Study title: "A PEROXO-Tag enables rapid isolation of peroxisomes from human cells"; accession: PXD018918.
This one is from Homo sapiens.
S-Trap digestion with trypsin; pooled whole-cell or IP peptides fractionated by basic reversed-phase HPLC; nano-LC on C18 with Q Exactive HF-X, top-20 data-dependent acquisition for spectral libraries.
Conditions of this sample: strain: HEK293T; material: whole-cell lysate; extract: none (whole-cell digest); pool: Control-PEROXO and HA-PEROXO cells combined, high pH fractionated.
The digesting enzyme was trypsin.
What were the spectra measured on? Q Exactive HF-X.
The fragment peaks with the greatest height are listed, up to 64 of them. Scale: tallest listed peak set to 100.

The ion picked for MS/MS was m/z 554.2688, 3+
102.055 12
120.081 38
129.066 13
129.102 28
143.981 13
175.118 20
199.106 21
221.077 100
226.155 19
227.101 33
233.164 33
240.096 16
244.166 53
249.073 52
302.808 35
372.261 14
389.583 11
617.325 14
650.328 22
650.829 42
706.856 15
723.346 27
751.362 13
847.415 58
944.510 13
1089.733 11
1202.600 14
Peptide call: C(mmts)VLPEEDSGELAKPK
Estimated confidence: 90%
PTMs: methylthio (MMTS) blocking on C1 | Error: -0.1 ppm | Matched intensity: 46% | Backbone bonds with an ion: 6 of 14 | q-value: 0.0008
Matched peaks: 244.166 (y2) | 372.261 (y3) | 944.510 (y9) | 1202.600 (y11) | 650.328 (y12(2+)) | 706.856 (y13(2+)) | 249.073 (b2) | 129.102 (y1-H2O) | 226.155 (y2-H2O) | 221.077 (a2) | 102.055 (imm E)